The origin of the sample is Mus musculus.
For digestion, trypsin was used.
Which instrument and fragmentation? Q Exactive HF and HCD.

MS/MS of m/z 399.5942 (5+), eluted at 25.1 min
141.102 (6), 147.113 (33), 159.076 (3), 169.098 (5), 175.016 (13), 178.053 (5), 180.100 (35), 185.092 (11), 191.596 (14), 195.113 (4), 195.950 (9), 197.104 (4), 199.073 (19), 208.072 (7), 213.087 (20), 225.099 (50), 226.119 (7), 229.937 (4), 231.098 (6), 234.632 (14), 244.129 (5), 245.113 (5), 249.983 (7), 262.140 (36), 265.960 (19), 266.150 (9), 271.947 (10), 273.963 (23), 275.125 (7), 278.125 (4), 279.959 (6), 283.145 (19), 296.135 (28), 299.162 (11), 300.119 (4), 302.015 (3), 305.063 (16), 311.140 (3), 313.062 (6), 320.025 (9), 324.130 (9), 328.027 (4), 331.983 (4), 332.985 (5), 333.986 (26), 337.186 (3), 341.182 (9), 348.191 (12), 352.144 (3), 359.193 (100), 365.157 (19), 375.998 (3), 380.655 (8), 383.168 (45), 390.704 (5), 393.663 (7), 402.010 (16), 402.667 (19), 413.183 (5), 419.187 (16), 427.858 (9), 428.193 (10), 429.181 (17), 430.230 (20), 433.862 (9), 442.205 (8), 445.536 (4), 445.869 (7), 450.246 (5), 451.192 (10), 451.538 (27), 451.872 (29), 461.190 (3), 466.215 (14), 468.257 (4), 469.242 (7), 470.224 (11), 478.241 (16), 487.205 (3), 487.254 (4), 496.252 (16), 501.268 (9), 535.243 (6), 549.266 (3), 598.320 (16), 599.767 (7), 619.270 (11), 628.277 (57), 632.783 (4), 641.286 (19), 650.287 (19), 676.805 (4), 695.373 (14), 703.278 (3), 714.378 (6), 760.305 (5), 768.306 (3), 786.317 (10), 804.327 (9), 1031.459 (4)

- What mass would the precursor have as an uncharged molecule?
  Subtract 1.00728 from the m/z and multiply the result by 5: 1992.935 Da.

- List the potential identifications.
  1) SHASLPSDHHETPPAAPDK [99%]

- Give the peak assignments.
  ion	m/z
int. PA-28	141.102
y1	147.113
int. AS	159.076
int. PA	169.098
y3^2	180.100
int. PS	185.092
int. PP	195.113
a2	197.104
int. PD	213.087
b2	225.099
int. ET	231.098
y2-18	244.129
y2-17	245.113
y2	262.140
int. PPA	266.150
int. HH	275.125
b3-18	278.125
b3	296.135
int. PSD	300.119
int. PPAA	337.186
y3-18	341.182
y7^2	348.191
y3	359.193
b4-18	365.157
b4	383.168
y4	430.230
b12^3	433.862
b13^3	466.215
a5	468.257
b5-18	478.241
b5	496.252
y5	501.268
b10^2	535.243
int. PPAAPD	549.266
y6	598.320
b11^2	599.767
b12-18^2	641.286
b12^2	650.287
y7	695.373
int. PSDHHE	703.278

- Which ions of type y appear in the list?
  y1, y2, y3, y4, y5, y6 and y7.